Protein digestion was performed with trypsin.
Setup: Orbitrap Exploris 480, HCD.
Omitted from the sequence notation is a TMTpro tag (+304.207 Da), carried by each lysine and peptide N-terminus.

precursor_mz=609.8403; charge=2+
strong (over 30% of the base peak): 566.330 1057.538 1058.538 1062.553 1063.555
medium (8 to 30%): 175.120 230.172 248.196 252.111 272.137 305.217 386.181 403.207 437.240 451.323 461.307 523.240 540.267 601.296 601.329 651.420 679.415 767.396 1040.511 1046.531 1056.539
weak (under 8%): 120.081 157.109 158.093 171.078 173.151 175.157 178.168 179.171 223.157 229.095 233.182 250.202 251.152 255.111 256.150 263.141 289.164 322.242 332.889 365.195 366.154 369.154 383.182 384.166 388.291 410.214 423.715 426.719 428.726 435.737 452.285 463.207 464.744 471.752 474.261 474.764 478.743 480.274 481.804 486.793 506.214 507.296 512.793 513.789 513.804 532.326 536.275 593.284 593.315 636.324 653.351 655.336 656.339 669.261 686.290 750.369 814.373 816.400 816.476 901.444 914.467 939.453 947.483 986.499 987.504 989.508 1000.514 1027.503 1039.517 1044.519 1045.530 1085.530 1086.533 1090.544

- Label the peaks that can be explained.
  [(175.12, "y1 +R"), (289.16, "y2 +N"), (403.21, "y3 +N"), (540.27, "y4 +H"), (653.35, "y5 +I"), (767.40, "y6 +N"), (452.29, "b1 +F"), (566.33, "b2 +N"), (679.42, "b3 +I"), (816.48, "b4 +H"), (157.11, "y1-H2O"), (158.09, "y1-NH3"), (272.14, "y2-NH3"), (386.18, "y3-NH3"), (523.24, "y4-NH3"), (636.32, "y5-NH3"), (750.37, "y6-NH3"), (651.42, "a3"), (601.33, "prec-NH3^2"), (365.20, "internal NIH"), (366.15, "internal HNN"), (120.08, "imm. F"), (305.22, "cleaved tag")]

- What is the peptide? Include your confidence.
  FNIHNNR, 99%

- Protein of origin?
  Zinc finger RNA-binding protein (Zfr, O88532), residues 1042 to 1048.

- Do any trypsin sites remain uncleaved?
  Missed cleavages: none.

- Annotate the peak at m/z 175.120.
  The peak at m/z 175.120 is assigned to y1, which represents the last residue (R), charge 1+.

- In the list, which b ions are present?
  b1, b2, b3 and b4.